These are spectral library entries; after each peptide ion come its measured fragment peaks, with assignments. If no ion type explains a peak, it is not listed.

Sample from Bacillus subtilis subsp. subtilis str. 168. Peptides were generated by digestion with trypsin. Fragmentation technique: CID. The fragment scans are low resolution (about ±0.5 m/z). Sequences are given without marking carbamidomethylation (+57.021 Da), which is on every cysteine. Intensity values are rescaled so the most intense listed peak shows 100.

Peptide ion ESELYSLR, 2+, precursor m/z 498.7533
'175.13','4' (y1)
'288.24','10' (y2)
'328.16','10' (b3-18)
'375.23','100' (y3)
'441.22','57' (b4-18)
'459.28','5' (b4)
'489.80','23' (precursor-18^2)
'538.34','90' (y4)
'604.29','48' (b5-18)
'622.35','3' (b5)
'651.45','15' (y5)
'691.42','7' (b6-18)
Conf.: 99%

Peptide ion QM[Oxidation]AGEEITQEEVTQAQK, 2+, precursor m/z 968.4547
'330.04','5' (b3-17)
'346.21','12' (y3)
'387.13','11' (b4-17)
'474.45','7' (y4)
'516.23','12' (b5-17)
'575.24','37' (y5)
'644.24','5' (b6-18)
'645.17','34' (b6-17)
'662.17','5' (b6)
'674.35','21' (y6)
'757.22','6' (b7-18)
'758.29','13' (b7-17)
'775.42','4' (b7)
'803.41','27' (y7)
'804.36','5' (y7 isotope)
'859.37','11' (b8-17)
'876.40','5' (b8)
'904.54','5' (y16^2)
'932.51','33' (y8)
'933.57','12' (y8 isotope)
'959.41','68' (precursor-18^2)
'987.55','5' (b9-17)
'1042.55','6' (y9-18)
'1060.61','22' (y9)
'1116.48','11' (b10-17)
'1143.64','5' (y10-18)
'1144.75','4' (y10-18 isotope)
'1161.57','100' (y10)
'1162.60','14' (y10 isotope)
'1245.59','8' (b11-17)
'1262.64','5' (b11)
'1274.59','27' (y11)
'1343.64','9' (b12-18)
'1361.73','14' (b12)
'1385.64','6' (y12-18)
'1403.73','19' (y12)
'1404.88','7' (y12 isotope)
'1462.65','7' (b13)
'1644.69','7' (b15-17)
'1660.75','14' (y15)
Conf.: 99%